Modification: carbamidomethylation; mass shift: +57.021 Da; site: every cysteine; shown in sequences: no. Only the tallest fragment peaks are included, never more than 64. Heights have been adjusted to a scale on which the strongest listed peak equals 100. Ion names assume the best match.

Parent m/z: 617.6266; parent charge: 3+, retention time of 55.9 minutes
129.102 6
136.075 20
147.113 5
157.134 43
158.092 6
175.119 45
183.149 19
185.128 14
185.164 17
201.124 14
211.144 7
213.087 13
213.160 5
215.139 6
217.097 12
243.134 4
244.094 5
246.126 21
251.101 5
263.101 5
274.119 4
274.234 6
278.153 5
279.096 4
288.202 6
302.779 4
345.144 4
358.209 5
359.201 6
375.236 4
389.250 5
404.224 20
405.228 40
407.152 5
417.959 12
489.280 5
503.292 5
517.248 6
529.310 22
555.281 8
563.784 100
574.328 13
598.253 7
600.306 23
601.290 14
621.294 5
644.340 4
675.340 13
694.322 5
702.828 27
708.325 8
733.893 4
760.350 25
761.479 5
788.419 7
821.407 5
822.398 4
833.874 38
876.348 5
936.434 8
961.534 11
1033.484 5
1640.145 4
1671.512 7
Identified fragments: 136.075: imm(Y), 157.134: a2, 158.092: y1-NH3, 175.119: y1, 183.149: int. LP-CO, 185.128: b2, 211.144: int. LP, 213.087: int. DP, 251.101: int. DY-CO, 263.101: int. FD, 279.096: int. DY, 359.201: y3, 529.310: y5, 555.281: y10-NH3^2, 563.784: y10^2, 621.294: y11^2, 644.340: y6, 694.322: y12-NH3^2, 702.828: y12^2, 760.350: y13^2, 833.874: y14^2
ID: ALFDYDPNRDDGLPSR (almost certain)
Formula: C80H119N23O28; Monoisotopic mass: 1849.8595 Da; Error: -0.8 ppm; Explained intensity: 53%; Precursor neutral mass: 1849.858 Da

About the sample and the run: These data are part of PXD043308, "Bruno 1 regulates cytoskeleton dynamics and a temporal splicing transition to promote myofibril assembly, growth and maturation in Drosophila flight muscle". Taxon: Drosophila melanogaster. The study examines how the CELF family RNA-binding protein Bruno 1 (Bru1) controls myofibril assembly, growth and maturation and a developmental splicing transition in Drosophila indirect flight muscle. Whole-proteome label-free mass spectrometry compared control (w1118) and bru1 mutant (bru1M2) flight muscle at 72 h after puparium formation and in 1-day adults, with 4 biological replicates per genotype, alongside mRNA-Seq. Sample conditions: material: flight muscle. Proteolytic enzyme: trypsin. Peptides were fragmented with HCD and the spectra were recorded on Q Exactive HF.